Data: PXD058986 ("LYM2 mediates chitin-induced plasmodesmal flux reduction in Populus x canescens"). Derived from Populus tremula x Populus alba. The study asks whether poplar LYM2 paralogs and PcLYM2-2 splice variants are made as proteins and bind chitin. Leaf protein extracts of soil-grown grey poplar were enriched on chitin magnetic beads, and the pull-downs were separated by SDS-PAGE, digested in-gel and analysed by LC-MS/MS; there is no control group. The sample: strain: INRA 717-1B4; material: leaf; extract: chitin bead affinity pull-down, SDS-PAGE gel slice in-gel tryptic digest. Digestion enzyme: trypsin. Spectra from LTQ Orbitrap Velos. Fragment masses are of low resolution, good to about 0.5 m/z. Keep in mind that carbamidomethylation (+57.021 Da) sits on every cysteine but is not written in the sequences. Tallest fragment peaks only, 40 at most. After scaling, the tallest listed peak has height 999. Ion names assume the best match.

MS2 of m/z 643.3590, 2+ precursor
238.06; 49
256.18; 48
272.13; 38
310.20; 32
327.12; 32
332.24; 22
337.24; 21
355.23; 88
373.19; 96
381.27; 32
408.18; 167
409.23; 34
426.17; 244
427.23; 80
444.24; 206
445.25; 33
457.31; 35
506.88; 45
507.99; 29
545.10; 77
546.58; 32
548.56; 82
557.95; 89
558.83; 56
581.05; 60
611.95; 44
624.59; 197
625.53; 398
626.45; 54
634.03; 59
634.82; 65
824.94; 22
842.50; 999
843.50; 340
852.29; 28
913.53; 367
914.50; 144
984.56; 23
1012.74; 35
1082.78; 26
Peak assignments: 332.24 y4, 842.50 y9, 913.53 y10 +A, 457.31 y10 2+, 506.88 y11 2+ +V, 373.19 b4, 444.24 b5 +A, 548.56 y12-H2O 2+, 256.18 b3-H2O, 355.23 b4-H2O, 426.17 b5-H2O, 445.25 b5 iso1, 843.50 y9 iso1, 914.50 y10 iso1
Leading candidate: ATTVAPTVNVGAGK (prob. 90%)
Formula: C55H96N16O19
Bond coverage: 4 of 13
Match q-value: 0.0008
Residues whose order the peaks leave open: A1-T3, P6-V10, G11-K14